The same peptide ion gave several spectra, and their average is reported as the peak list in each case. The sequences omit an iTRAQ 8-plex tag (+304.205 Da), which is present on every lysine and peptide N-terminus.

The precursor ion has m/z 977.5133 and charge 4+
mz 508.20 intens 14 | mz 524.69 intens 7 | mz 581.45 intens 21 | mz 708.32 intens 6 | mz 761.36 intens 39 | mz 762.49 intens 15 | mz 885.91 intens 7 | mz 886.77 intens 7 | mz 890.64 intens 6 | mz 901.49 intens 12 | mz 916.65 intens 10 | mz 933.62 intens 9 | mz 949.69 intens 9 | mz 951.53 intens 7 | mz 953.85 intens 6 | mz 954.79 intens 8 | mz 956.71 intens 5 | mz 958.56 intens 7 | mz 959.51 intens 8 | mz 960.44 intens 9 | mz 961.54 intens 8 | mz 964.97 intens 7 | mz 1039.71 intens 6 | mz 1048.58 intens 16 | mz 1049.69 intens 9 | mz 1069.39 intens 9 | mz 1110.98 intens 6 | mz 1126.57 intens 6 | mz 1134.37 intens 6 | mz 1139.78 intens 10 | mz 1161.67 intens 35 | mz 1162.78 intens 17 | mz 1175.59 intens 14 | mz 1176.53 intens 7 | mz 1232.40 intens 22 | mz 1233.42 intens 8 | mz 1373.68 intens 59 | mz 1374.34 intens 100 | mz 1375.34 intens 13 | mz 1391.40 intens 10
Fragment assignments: 508.20 is y4; 708.32 is y6; 1126.57 is y10; 954.79 is y17++; 1069.39 is y19++; 1175.59 is y21++; 1232.40 is y22++; 1373.68 is y25++; 901.49 is b7; 1048.58 is b8; 1161.67 is b9; 581.45 is b9++; 1391.40 is b24++; 1049.69 is b8 13C; 1162.78 is b9 13C
ID: IQGIGAGFIPSVLNVDLIDEVVQVSSDESIDM[+15.9949]AR, 0.90
Molecular formula: C163[13C]7H280N43[15N]O58S
Matched intensity: 45%
Backbone bonds with an ion: 10 of 33
Protein match: Cysteine synthase 1 (OASA1, P47998)
Organism: Arabidopsis thaliana

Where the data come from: Organism: Arabidopsis thaliana. Ion dissociation was performed by CID. Fragment m/z values are accurate only to about 0.5.